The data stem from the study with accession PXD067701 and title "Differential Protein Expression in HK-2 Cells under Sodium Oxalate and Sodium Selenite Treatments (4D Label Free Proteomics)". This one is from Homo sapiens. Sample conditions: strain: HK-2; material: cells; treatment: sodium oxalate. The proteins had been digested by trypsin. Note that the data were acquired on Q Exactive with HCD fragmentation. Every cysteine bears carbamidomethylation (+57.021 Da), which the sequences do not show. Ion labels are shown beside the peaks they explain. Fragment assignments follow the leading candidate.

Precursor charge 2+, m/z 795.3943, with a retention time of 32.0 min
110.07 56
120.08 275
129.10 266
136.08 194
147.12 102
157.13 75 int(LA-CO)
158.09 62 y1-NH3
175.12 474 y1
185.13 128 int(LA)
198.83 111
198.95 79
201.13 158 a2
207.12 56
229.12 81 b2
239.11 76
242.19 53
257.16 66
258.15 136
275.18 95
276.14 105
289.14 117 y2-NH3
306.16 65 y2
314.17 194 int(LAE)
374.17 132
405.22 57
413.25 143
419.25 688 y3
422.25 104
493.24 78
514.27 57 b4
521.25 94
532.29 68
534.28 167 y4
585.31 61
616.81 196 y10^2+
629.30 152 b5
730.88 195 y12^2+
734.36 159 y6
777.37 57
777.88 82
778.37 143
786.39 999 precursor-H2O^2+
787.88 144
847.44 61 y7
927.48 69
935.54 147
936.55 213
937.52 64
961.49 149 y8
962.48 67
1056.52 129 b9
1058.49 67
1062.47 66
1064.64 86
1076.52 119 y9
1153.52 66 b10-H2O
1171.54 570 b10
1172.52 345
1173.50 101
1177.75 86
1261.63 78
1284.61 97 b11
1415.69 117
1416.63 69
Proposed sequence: EVERDNLAEDIMR
Chance of being right: 99%
Next best: nothing close
Modified residues: none; Monoisotopic mass: 1588.7515 Da; Mass error: +14.2 ppm; Share of listed intensity explained: 54%; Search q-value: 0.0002; Precursor neutral mass: 1588.774 Da; Cleavage: one end was not made by the enzyme; Residues whose order the peaks leave open: A8-E9